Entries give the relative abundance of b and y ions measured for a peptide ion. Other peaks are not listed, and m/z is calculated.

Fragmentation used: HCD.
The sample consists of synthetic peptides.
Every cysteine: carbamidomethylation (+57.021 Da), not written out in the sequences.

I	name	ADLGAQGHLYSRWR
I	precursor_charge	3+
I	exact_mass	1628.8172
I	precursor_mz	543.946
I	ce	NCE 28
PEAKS
187.071 8 b2
300.155 2 b3
357.177 2 b4
428.214 2 b5
440.743 1 y6(2+)
509.272 2 y7(2+)
537.783 15 y8(2+)
601.812 20 y9(2+)
637.331 20 y10(2+)
665.842 100 y11(2+)
722.384 37 y12(2+)
779.897 15 y13(2+)

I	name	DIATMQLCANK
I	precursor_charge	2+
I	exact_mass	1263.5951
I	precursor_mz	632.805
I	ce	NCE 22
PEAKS
147.113 21 y1
229.118 80 b2
261.156 16 y2
300.155 42 b3
332.193 14 y3
401.203 27 b4
432.707 5 y7(2+)
483.231 11 y8(2+)
492.223 36 y4
518.749 52 y9(2+)
605.308 26 y5
660.302 7 b6
733.366 53 y6
773.386 11 b7
864.407 59 y7
965.454 80 y8
1036.491 100 y9

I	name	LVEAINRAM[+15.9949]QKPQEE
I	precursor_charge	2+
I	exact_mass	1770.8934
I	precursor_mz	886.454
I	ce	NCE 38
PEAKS
148.060 14 y1
213.160 60 b2
277.103 4 y2
342.202 29 b3
405.162 13 y3
413.239 24 b4
502.214 100 y4
526.324 5 b5
630.309 14 y5
640.366 1 b6
684.377 5 b12(2+)
715.856 3 y12(2+)
796.468 15 b7
867.505 9 b8
1014.540 6 b9
1142.599 8 b10
1246.584 3 y10
1270.694 17 b11
1430.706 3 y12
1559.748 1 y13

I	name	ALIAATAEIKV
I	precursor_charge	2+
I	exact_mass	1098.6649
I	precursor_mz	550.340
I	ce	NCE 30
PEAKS
118.086 58 y1
185.128 100 b2
246.181 23 y2
298.213 41 b3
359.265 12 y3
369.250 13 b4
458.279 17 y9(2+)
488.308 26 y4
559.345 13 y5
660.393 40 y6
731.430 83 y7
741.414 15 b8
802.467 95 y8
915.551 71 y9

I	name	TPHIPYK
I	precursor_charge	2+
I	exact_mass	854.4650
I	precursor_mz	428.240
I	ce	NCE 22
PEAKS
147.113 5 y1
199.108 6 b2
329.190 100 y5(2+)
336.167 2 b3
377.716 19 y6(2+)
407.229 10 y3
449.251 3 b4
520.313 4 y4
546.303 2 b5
657.372 9 y5
709.367 3 b6
754.425 1 y6

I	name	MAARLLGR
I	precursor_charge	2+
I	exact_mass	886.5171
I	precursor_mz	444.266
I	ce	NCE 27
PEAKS
175.119 100 y1
203.085 79 b2
232.140 35 y2
274.122 17 b3
307.708 9 y5(2+)
343.227 20 y6(2+)
345.224 32 y3
378.746 21 y7(2+)
430.223 39 b4
458.309 91 y4
543.307 15 b5
656.391 39 b6
713.413 68 b7
756.484 5 y7

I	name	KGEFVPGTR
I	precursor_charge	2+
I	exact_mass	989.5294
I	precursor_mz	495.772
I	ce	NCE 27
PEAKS
175.119 10 y1
186.124 13 b2
315.166 15 b3
333.188 4 y3
430.241 100 y4
462.235 8 b4
529.309 23 y5
561.303 23 b5
676.378 25 y6
805.420 18 y7
816.425 2 b8
862.442 76 y8

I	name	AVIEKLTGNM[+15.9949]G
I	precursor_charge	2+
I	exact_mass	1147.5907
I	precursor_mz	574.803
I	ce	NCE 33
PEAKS
171.113 100 b2
223.075 51 y2
284.197 25 b3
337.118 13 y3
394.139 15 y4
413.239 16 b4
489.750 5 y9(2+)
495.187 34 y5
537.287 2 b10(2+)
541.334 6 b5
608.271 17 y6
654.419 22 b6
736.366 44 y7
755.466 16 b7
812.488 8 b8
865.408 59 y8
926.531 16 b9
978.492 70 y9

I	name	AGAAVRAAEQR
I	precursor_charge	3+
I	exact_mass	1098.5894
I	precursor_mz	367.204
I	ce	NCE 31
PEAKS
129.066 12 b2
175.119 18 y1
200.103 6 b3
303.178 20 y2
365.701 2 y6(2+)
415.236 14 y7(2+)
450.754 31 y8(2+)
486.273 40 y9(2+)
503.257 3 y4
514.783 100 y10(2+)
574.294 9 y5
797.426 1 b9

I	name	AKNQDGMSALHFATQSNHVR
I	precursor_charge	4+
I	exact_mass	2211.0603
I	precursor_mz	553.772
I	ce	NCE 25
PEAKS
200.139 60 b2
399.535 20 y10(3+)
530.270 60 y9(2+)
552.607 40 y15(3+)
598.800 60 y10(2+)
671.650 100 y18(3+)
734.376 40 y13(2+)
885.921 20 y16(2+)